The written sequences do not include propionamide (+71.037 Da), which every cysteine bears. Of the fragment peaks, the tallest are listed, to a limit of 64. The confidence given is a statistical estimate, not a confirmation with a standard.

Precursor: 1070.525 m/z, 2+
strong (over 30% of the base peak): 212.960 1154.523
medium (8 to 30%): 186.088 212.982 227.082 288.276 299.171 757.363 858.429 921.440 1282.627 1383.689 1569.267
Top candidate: NALTEEVTKPTGSTADQSYK (confidence 90%)
Modifications: none
Elemental formula: C90H146N24O36
Monoisotopic mass: 2139.0332 Da
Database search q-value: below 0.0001
Species: Bos taurus
Order taken from the database: N1-A2, T4-V7, P10-K20
Fragment assignments:
b(2)+: 186.088
b(3)+: 299.171
b(7)+: 757.363
b(8)+: 858.429
y(17)++: 921.440
y(11)+: 1154.523
y(12)+: 1282.627
y(13)+: 1383.689

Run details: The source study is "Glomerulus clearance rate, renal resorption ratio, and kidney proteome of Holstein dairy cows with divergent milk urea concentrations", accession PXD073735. Biological source: Bos taurus. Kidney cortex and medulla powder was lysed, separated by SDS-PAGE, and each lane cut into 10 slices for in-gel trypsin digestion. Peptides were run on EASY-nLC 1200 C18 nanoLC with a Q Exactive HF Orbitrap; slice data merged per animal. Experimental condition: strain: German Holstein; material: kidney cortex and medulla; medium: total mixed ration, 15% crude protein. For digestion, trypsin was used. Instrument used: Q Exactive HF.